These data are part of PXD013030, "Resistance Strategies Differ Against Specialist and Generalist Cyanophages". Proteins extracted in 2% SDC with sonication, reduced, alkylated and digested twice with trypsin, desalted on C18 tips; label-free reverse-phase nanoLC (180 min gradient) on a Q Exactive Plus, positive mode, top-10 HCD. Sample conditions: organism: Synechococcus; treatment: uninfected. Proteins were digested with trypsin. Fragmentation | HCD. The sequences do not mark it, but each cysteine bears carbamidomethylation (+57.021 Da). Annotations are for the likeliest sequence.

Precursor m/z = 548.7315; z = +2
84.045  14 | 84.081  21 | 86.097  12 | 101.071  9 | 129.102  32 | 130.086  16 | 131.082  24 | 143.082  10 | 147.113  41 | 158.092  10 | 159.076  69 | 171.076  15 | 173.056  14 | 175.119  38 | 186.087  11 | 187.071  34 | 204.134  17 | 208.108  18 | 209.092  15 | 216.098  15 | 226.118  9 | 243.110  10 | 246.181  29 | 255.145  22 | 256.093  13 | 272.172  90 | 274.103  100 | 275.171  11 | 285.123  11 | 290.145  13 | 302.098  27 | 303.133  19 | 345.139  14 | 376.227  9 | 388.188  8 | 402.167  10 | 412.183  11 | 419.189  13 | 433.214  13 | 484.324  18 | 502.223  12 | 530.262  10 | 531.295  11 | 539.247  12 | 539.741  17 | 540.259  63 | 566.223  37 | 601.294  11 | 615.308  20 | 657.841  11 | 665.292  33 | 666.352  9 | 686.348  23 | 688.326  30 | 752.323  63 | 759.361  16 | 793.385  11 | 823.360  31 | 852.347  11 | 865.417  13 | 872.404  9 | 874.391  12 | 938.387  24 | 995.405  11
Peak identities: 274.10 [b3], 159.08 [b2], 752.32 [y6], 175.12 [y1], 566.22 [y4], 665.29 [y5], 823.36 [y7], 688.33 [y6-CH4SO], 131.08 [a2], 938.39 [y8], 759.36 [y7-CH4SO], 84.05 [immonium E-H2O], 345.14 [b4], 256.09 [b3-H2O], 419.19 [y3], 290.15 [y2], 502.22 [y4-CH4SO], 874.39 [y8-CH4SO], 601.29 [y5-CH4SO], 412.18 [y7^2], 995.41 [y9], 158.09 [y1-NH3]
Best hit: TGDASVM(ox)EDR
Confidence: 99%
Not ruled out: nothing close
Mods: oxidation on M7 | Chemical formula: C41H69N13O20S | Monoisotopic mass: 1095.4503 Da | Explained intensity: 43% | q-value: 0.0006 | Termini: one end was not made by the enzyme